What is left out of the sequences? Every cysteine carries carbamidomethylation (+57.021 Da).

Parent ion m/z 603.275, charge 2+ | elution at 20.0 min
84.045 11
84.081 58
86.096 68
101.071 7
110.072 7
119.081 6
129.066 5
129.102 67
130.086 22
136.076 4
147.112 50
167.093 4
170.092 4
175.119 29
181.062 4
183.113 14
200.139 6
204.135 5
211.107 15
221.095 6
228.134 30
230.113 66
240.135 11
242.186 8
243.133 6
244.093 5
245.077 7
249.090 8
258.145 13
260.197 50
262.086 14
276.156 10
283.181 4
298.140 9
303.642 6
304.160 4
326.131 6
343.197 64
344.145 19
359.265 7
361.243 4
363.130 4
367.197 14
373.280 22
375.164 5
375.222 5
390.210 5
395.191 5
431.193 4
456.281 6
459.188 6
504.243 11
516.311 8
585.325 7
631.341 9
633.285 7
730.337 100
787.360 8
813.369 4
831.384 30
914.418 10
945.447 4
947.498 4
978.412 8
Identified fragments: [(730.337, "y_6"), (86.096, "imm. L/I"), (228.134, "b_2"), (831.384, "y_7"), (175.119, "y_1"), (211.107, "b_2-NH3"), (84.045, "imm. E-H2O"), (504.243, "y_4"), (914.418, "y_8-CH4SO"), (978.412, "y_8"), (633.285, "y_5"), (459.188, "b_4-NH3"), (200.139, "a_2"), (375.164, "b_3"), (304.160, "y_2"), (363.130, "NM[+15.9949]T internal"), (813.369, "y_7-H2O")]
Call: LNM[+15.9949]TPEEAER, 0.99
Modified residues: oxidation on M3
Monoisotopic mass: 1204.5394 Da
Bonds covered: 7 of 9
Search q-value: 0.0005
Protein match: Eukaryotic translation initiation factor 3 subunit E (EIF3E, P60228)
Residues: 360-369

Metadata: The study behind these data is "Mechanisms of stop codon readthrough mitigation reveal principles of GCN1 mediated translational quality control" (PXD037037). Organisms in this study: Caenorhabditis elegans and Homo sapiens. Proteins were digested with trypsin. Spectra were acquired by HCD fragmentation; the instrument was Q Exactive HF.